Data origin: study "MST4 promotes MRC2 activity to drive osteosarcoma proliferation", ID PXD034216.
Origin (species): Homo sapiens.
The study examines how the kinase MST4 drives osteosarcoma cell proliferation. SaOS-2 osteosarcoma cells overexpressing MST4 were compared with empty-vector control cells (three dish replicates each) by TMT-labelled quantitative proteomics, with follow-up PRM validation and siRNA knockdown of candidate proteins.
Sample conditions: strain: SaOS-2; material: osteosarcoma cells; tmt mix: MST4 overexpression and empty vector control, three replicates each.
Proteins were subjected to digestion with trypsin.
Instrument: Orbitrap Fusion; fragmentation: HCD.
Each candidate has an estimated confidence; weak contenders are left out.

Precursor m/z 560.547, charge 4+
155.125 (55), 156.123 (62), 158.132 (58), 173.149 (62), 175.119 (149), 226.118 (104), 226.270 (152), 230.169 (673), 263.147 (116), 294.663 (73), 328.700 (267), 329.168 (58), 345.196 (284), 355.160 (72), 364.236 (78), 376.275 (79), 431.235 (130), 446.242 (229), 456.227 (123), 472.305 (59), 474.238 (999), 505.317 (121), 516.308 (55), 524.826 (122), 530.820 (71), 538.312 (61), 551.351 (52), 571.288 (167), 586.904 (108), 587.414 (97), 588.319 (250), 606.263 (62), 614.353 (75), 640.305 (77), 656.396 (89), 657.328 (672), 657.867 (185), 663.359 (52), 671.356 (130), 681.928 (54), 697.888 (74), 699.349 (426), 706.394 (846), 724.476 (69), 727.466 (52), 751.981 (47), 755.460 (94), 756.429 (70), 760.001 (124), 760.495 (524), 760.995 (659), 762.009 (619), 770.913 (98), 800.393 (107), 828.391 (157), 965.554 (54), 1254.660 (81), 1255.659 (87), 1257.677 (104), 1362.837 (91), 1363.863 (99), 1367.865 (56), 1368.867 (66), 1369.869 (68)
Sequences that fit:
* [+229.1629]-DEPQEPSNK[+229.1629]VPEQQR (99%)
PTMs: a TMT 6/10/11-plex tag on the N-terminus and a TMT 6/10/11-plex tag on K9 | Formula: C89[13C]8H157N25[15N]2O33 | Calculated mass: 2238.1646 Da | Protein match: Nucleoprotein TPR (TPR, P12270) | Protein positions: 1629-1643
What each peak is: y1+ 175.119, internal PQ 226.118, tag ion 230.169, y5++ 329.168, b1+ 345.196, internal EPQ 355.160, y3+ 431.235, a2+ 446.242, b2-H2O+ 456.227, internal NK[+229.1629] 472.305, b2+ 474.238, b3+ 571.288, y8++ 614.353, y5-NH3+ 640.305, y5+ 657.328, y9++ 657.867, a4+ 671.356, b4+ 699.349, y10++ 706.394, internal PSNK[+229.1629]V 755.460, y11++ 770.913, a5+ 800.393, b5+ 828.391